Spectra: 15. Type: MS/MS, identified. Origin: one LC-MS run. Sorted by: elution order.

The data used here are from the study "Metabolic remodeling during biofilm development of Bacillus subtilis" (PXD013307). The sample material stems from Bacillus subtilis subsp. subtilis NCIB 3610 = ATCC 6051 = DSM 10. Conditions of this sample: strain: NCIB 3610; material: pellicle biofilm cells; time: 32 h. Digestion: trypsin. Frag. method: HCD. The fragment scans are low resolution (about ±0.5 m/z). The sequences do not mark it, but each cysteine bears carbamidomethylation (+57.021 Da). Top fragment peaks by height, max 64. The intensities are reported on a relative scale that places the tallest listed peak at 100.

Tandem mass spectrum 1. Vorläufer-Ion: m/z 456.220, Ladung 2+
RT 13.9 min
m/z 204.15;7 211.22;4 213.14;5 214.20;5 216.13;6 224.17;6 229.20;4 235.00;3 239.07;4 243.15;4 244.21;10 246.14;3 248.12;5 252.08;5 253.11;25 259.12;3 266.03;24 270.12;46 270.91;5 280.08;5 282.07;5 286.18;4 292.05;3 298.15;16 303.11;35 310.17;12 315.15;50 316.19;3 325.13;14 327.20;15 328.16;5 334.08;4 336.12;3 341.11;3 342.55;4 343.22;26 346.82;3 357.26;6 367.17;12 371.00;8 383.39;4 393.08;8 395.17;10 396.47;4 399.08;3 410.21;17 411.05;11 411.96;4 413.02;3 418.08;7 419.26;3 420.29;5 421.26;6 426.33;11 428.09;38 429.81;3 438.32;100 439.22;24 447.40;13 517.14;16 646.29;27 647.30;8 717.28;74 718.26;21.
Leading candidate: GHAEVDGAR
Estimated probability: 0.99
Could also be: none found
Cleavages seen: 7 of 8 | Organism: Bacillus subtilis | Order not shown by the fragments: A8-R9
Fragment matches: y2 = 246.14, b3-H2O = 248.12, b3 = 266.03, y3 = 303.11, b4 = 395.17, y4 = 418.08, y8²⁺ = 428.09, p-H2O²⁺ = 447.40, y5 = 517.14, y6 = 646.29, y6 iso1 = 647.30, y7 = 717.28, y7 iso1 = 718.26

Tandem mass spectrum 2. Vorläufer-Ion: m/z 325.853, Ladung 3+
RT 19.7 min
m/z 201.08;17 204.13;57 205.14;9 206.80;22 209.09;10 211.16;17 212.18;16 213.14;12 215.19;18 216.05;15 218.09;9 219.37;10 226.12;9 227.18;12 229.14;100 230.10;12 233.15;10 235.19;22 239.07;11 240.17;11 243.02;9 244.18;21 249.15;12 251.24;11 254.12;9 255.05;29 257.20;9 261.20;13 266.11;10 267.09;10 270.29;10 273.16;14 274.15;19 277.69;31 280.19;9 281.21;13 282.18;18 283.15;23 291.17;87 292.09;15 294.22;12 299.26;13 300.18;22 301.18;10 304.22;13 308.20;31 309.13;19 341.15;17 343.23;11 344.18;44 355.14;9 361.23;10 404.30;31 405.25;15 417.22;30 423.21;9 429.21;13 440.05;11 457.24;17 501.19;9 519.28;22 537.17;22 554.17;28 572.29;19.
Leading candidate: KTNIDLSGK
Estimated probability: 0.98
Could also be: none found
Cleavages seen: 5 of 8 | Organism: Bacillus subtilis | Order not shown by the fragments: K1-N3, G8-K9
Fragment matches: y2 = 204.13, b4²⁺ = 229.14, b5-H2O²⁺ = 277.69, y3 = 291.17, b6²⁺ = 343.23, b3 = 344.18, y4 = 404.30, b4 = 457.24, y5 = 519.28, b5 = 572.29

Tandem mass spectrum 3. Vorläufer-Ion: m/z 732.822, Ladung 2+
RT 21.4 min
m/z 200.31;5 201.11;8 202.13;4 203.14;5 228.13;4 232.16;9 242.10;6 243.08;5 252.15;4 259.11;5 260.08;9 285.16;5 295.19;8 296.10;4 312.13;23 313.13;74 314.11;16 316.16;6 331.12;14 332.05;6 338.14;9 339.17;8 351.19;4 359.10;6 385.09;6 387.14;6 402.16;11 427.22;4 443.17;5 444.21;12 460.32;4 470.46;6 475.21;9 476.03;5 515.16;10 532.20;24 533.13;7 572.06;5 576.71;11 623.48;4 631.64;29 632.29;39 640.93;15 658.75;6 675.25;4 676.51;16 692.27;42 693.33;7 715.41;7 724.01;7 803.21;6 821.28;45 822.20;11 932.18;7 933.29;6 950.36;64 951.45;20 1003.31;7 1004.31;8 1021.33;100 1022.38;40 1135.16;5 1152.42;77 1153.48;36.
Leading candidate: LAQMAEECGYHR
Estimated probability: 0.99
Could also be: none found
Cleavages seen: 10 of 11 | Organism: Bacillus subtilis | Order not shown by the fragments: H11-R12
Fragment matches: a3 = 285.16, y2 = 312.13, b3 = 313.13, y6-H2O²⁺ = 402.16, b4-NH3 = 427.22, b4 = 444.21, y3 = 475.21, b5 or y4-NH3 = 515.16, y4 = 532.20, y4 iso1 = 533.13, y9²⁺ = 576.71, y10²⁺ = 640.93, y5-NH3 = 675.25, y11²⁺ = 676.51, y5 = 692.27, y5 iso1 = 693.33, y6-H2O = 803.21, y6 = 821.28, y6 iso1 = 822.20, y7 = 950.36, y7 iso1 = 951.45, y8-H2O = 1003.31, y8-NH3 = 1004.31, y8 = 1021.33, y8 iso1 = 1022.38, y9 = 1152.42

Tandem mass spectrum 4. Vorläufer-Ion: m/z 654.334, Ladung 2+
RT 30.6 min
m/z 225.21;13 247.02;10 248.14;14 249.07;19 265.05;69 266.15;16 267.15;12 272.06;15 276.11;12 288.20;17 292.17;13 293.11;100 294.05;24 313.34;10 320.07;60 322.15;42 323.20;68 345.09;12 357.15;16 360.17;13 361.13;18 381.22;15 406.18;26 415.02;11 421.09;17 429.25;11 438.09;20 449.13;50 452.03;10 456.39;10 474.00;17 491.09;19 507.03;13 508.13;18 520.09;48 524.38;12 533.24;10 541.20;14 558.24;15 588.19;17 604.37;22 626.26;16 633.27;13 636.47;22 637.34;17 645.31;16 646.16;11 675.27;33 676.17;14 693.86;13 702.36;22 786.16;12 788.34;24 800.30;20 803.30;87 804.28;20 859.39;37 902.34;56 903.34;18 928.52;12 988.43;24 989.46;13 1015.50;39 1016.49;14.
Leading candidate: YEIVTNNGEIR
Estimated probability: 0.99
Could also be: none found
Cleavages seen: 5 of 10 | Organism: Bacillus subtilis | Order not shown by the fragments: Y1-E2, N6-E9, I10-R11
Fragment matches: a2 = 265.05, y2 = 288.20, b2 = 293.11, b3 = 406.18, y5 or b5-H2O = 588.19, p-H2O²⁺ = 645.31, y6 = 702.36, y7 = 803.30, y7 iso1 = 804.28, y8 = 902.34, y8 iso1 = 903.34, y9 = 1015.50, y9 iso1 = 1016.49

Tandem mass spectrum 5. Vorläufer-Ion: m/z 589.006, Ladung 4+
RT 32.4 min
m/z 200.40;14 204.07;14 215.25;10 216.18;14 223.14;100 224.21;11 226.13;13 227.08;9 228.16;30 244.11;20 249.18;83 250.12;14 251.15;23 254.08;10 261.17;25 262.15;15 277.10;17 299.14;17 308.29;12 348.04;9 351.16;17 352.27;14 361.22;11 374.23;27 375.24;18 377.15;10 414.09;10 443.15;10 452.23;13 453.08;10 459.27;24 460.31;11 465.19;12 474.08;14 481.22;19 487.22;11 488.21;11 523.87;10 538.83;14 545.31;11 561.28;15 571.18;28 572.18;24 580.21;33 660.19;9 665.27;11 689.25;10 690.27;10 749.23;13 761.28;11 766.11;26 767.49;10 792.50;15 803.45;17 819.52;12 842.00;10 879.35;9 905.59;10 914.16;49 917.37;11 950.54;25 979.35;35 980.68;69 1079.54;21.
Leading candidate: YISYGSVGMHSSDGYCHTFGK
Estimated probability: 0.90
Could also be: none found
Cleavages seen: 8 of 20 | Organism: Bacillus subtilis | Order not shown by the fragments: Y1-I2, S3-Y4, G5-S6, G8-Y15, C16-H17, G20-K21
Fragment matches: y2 = 204.07, a2 = 249.18, b2 = 277.10, y3 = 351.16, y4 = 452.23, y6 = 749.23, y14²⁺ = 792.50, y15²⁺ = 842.00, y17²⁺ = 914.16

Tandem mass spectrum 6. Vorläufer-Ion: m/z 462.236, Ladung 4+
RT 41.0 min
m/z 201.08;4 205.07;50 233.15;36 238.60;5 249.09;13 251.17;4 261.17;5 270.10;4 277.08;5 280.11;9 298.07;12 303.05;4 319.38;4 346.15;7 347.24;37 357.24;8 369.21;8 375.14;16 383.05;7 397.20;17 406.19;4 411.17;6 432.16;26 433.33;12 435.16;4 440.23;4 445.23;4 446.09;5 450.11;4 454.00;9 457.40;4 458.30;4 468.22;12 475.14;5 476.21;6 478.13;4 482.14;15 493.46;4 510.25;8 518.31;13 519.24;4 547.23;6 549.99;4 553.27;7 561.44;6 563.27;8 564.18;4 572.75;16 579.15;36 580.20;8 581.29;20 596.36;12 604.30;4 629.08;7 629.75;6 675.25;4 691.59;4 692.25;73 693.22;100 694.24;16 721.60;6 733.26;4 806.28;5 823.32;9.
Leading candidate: FEEAIIHCIEETAKR
Estimated probability: 0.90
Could also be: none found
Cleavages seen: 5 of 14 | Organism: Bacillus subtilis | Order not shown by the fragments: F1-E2, A4-I6, H7-I9, E11-R15
Fragment matches: a2 = 249.09, b2 = 277.08, y3-NH3 = 357.24, b3 = 406.19, y9²⁺ = 572.75, y5 = 604.30, y6 = 733.26

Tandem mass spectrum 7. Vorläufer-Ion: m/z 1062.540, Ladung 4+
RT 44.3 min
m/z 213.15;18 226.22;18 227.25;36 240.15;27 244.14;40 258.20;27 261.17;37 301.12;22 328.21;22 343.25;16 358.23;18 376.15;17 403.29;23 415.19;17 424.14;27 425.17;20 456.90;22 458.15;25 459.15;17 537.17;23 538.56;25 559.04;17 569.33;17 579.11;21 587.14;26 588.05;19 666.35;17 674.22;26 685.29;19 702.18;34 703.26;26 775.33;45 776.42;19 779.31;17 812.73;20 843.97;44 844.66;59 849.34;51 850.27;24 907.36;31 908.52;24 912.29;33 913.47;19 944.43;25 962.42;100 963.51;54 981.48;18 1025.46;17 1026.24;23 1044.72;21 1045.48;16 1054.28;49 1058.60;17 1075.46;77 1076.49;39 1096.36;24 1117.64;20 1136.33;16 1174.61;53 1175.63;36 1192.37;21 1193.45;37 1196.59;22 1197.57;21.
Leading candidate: KETVEDFLLVDQNGEPAESGHSLKPSAETLLHTHLYNK
Estimated probability: 0.99
Could also be: none found
Cleavages seen: 15 of 37 | Organism: Bacillus subtilis | Order not shown by the fragments: K1-E2, T3-V4, D11-L30, N37-K38
Fragment matches: b2-H2O = 240.15, b2 = 258.20, y2 = 261.17, y3 = 424.14, y7²⁺ = 456.90, b4 = 458.15, y4 = 537.17, b5 = 587.14, y5 = 674.22, b6-NH3 or y11²⁺ = 685.29, b6 = 702.18, y6 = 775.33, y6 iso1 = 776.42, b7 = 849.34, b7 iso1 = 850.27, y7 = 912.29, y7 iso1 = 913.47, b8-H2O or y26³⁺ = 944.43, b8 = 962.42, b8 iso1 = 963.51, y8 = 1025.46, b9 = 1075.46, b9 iso1 = 1076.49, b10 = 1174.61, b10 iso1 = 1175.63

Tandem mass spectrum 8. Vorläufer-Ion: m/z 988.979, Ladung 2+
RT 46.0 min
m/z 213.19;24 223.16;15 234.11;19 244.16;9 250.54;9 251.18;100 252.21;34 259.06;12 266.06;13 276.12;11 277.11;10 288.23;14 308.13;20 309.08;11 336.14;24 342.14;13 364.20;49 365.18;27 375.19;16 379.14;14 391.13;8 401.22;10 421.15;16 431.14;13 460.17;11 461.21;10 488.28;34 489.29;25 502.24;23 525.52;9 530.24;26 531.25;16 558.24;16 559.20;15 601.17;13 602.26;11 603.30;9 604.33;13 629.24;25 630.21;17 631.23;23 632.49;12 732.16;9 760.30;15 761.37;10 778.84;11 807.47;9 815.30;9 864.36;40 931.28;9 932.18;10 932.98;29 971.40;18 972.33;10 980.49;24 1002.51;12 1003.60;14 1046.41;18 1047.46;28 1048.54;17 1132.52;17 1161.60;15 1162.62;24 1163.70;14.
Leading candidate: VLEM(+15.99)DGANEELEETILR
Estimated probability: 0.90
Could also be: none found
Cleavages seen: 10 of 16 | Organism: Bacillus subtilis | Order not shown by the fragments: V1-L2, M4-D5, G6-A7, N8-E9, E10-L11, L16-R17
Fragment matches: b2 = 213.19, y2 = 288.23, b3 = 342.14, y3 = 401.22, y4 = 502.24, b5 = 604.33, y5 = 631.23, b7 = 732.16, y6 = 760.30, y8 = 1002.51

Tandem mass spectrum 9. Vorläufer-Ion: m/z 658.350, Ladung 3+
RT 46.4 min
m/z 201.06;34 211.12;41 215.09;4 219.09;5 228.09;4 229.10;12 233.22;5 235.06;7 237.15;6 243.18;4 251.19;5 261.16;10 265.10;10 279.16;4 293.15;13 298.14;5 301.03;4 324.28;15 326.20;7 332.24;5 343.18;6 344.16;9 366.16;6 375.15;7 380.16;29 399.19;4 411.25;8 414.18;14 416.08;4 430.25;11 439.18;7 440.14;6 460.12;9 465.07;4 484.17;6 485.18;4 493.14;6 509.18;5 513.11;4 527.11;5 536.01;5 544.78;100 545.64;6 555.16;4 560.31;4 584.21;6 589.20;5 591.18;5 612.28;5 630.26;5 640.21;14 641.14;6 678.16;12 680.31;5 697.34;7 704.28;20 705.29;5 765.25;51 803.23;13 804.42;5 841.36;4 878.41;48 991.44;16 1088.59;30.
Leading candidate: LALADNVPYNVVDSQNLK
Estimated probability: 0.90
Could also be: none found
Cleavages seen: 4 of 17 | Organism: Bacillus subtilis | Order not shown by the fragments: L1-L3, A4-V7, P8-V12, S14-K18
Fragment matches: b3 = 298.14, y5 = 589.20, b7 = 697.34, y6 = 704.28, y6 iso1 = 705.29, y7 or y14²⁺ = 803.23

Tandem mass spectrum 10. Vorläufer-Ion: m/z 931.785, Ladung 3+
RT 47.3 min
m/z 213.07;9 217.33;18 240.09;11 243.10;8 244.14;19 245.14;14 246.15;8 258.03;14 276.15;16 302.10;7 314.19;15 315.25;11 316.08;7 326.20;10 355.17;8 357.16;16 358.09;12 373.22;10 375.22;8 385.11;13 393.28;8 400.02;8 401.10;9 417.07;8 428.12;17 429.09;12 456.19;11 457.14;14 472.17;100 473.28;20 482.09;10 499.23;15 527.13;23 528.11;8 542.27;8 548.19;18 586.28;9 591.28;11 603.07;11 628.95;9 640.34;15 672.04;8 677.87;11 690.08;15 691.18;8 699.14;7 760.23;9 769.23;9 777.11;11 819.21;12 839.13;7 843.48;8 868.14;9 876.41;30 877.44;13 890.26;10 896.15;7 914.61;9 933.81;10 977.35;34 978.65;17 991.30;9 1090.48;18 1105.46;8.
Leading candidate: VAADGIIESGSTSLDESALTGESMPVEK
Estimated probability: 0.90
Could also be: none found
Cleavages seen: 12 of 27 | Organism: Bacillus subtilis | Order not shown by the fragments: V1-I6, S9-A18, E27-K28
Fragment matches: y2-H2O = 258.03, y2 = 276.15, y5²⁺ = 302.10, b4 or y3-H2O = 357.16, y3 = 375.22, y4 = 472.17, y4 iso1 = 473.28, b6 = 527.13, b6 iso1 = 528.11, y5 = 603.07, b7 = 640.34, y6 = 690.08, y6 iso1 = 691.18, b8 = 769.23, y7 = 819.21, b18-H2O²⁺ = 843.48, y8 = 876.41, y8 iso1 = 877.44, y9 = 977.35, y10 = 1090.48

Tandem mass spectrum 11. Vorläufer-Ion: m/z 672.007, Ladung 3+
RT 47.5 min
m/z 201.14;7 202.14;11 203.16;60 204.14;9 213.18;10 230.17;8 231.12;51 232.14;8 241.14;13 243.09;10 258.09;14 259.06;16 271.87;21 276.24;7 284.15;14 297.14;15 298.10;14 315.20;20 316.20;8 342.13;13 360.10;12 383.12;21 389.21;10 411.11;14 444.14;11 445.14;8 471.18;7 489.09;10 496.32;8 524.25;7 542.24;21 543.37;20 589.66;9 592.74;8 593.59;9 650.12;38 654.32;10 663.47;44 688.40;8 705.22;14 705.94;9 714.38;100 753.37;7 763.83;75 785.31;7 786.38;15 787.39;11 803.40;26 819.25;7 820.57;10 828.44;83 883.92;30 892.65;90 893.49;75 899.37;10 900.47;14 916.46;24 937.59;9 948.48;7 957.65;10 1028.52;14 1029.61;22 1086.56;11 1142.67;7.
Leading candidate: TEEEVQNVMAILDRNPR
Estimated probability: 0.99
Could also be: none found
Cleavages seen: 7 of 16 | Organism: Bacillus subtilis | Order not shown by the fragments: T1-E2, V8-D13, R14-R17
Fragment matches: a2 = 203.16, b2 = 231.12, y4²⁺ or y2 = 271.87, b3-H2O = 342.13, b3 = 360.10, b4-H2O = 471.18, b4 = 489.09, y4-H2O = 524.25, y4 = 542.24, y10²⁺ = 592.74, y11²⁺ = 650.12, a6 = 688.40, y12²⁺ = 714.38, y6-NH3 = 753.37, y13²⁺ = 763.83, y14²⁺ = 828.44, y15²⁺ = 892.65

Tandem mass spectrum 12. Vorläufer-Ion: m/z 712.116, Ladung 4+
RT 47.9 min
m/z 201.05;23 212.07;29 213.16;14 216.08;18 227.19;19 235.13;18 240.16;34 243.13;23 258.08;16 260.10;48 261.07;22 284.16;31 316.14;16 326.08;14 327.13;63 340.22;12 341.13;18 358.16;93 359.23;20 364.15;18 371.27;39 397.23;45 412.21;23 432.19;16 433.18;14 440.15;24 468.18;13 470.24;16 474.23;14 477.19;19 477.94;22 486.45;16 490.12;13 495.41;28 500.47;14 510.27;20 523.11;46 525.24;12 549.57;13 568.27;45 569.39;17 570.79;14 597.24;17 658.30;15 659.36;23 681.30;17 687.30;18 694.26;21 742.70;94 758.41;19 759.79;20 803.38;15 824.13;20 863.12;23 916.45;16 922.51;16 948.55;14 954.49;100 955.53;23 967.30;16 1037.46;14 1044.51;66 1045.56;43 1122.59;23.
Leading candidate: MQSQKPWLAEYPNDIPHELPLPNK
Estimated probability: 0.90
Could also be: none found
Cleavages seen: 10 of 23 | Organism: Bacillus subtilis | Order not shown by the fragments: M1-Q2, S3-L8, A9-E10, P12-I15, H17-E18, P20-L21, N23-K24
Fragment matches: y2-H2O = 243.13, b2 = 260.10, y2 = 261.07, y3-NH3 or y6²⁺ = 341.13, y3 = 358.16, y3 iso1 = 359.23, y8²⁺ = 474.23, b8²⁺ = 500.47, y5 = 568.27, y5 iso1 = 569.39, y6 = 681.30, y13²⁺ = 742.70, y14²⁺ = 824.13, y9 = 1044.51, y9 iso1 = 1045.56

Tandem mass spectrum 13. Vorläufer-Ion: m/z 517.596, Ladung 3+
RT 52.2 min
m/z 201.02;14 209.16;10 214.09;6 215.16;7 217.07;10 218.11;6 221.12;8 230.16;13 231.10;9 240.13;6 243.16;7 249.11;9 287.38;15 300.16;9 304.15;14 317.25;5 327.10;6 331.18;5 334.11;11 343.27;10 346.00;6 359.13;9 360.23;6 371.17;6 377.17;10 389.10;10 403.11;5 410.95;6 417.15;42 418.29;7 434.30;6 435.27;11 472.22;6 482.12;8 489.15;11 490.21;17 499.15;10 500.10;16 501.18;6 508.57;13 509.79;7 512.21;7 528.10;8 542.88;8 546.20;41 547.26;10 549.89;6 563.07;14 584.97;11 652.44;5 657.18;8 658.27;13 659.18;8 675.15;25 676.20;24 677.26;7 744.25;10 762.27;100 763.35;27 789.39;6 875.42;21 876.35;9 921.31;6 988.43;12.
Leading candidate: GEFTQLLSEELER
Estimated probability: 0.99
Could also be: none found
Cleavages seen: 9 of 12 | Organism: Bacillus subtilis | Order not shown by the fragments: G1-F3, E12-R13
Fragment matches: y2 = 304.15, b3 = 334.11, y3 = 417.15, y3 iso1 = 418.29, b4 = 435.27, y4-H2O = 528.10, y4 = 546.20, y4 iso1 = 547.26, b5 = 563.07, y5-H2O = 657.18, y5-NH3 or b6-H2O = 658.27, y5 = 675.15, y6 = 762.27, y6 iso1 = 763.35, b7 = 789.39, y7 = 875.42, y8 = 988.43

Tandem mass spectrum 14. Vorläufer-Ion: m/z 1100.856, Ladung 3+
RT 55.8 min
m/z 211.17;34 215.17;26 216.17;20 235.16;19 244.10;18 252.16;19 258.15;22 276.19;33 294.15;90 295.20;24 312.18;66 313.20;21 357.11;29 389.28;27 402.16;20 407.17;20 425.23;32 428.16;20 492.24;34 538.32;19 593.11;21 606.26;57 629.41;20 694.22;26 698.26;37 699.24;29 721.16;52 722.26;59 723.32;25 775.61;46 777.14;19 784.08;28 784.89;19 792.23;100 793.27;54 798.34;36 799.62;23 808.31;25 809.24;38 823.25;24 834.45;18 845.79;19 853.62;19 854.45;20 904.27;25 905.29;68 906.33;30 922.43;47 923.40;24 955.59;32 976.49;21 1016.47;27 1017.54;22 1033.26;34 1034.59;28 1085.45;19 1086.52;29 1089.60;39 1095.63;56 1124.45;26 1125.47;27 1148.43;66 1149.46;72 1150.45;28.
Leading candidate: APSSIHETVYENDGDPITLLDQIADNSEEK
Estimated probability: 0.90
Could also be: none found
Cleavages seen: 14 of 29 | Organism: Bacillus subtilis | Order not shown by the fragments: A1-H6, E11-D15, P16-L20, S27-E28, E29-K30
Fragment matches: y2-H2O = 258.15, y2 = 276.19, a5 = 428.16, y4 = 492.24, b6 = 593.11, y5 = 606.26, y6 = 721.16, b7 = 722.26, b7 iso1 = 723.32, y7 = 792.23, y7 iso1 = 793.27, b15²⁺ = 808.31, b8 = 823.25, b9-H2O or b17-H2O²⁺ = 904.27, y8 = 905.29, y8 iso1 = 906.33, b9 = 922.43, b9 iso1 = 923.40, y9 = 1033.26, b10 = 1085.45, b21-H2O²⁺ = 1125.47, y10 = 1148.43

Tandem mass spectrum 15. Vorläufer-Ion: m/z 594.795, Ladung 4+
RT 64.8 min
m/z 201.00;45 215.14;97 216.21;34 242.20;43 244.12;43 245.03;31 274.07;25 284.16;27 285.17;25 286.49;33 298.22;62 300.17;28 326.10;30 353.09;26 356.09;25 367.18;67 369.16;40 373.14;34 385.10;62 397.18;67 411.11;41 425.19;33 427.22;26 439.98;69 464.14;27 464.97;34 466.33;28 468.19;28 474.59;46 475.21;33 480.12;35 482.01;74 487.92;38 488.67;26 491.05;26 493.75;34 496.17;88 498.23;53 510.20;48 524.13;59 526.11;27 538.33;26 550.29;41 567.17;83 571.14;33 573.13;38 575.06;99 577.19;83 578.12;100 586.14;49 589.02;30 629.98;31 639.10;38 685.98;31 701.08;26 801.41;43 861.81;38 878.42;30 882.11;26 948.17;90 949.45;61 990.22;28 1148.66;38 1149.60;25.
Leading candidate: SITTIVNEELQSIFDDCHVR
Estimated probability: 0.99
Could also be: none found
Cleavages seen: 10 of 19 | Organism: Bacillus subtilis | Order not shown by the fragments: S1-I2, T3-E9, S12-I13, V19-R20
Fragment matches: b2 = 201.00, y2 = 274.07, b3-H2O = 284.16, y3 = 411.11, y11³⁺ = 464.14, y4 = 571.14, y10²⁺ = 639.10, y5 = 685.98, y6 = 801.41, y7 = 948.17, y9 = 1148.66, y9 iso1 = 1149.60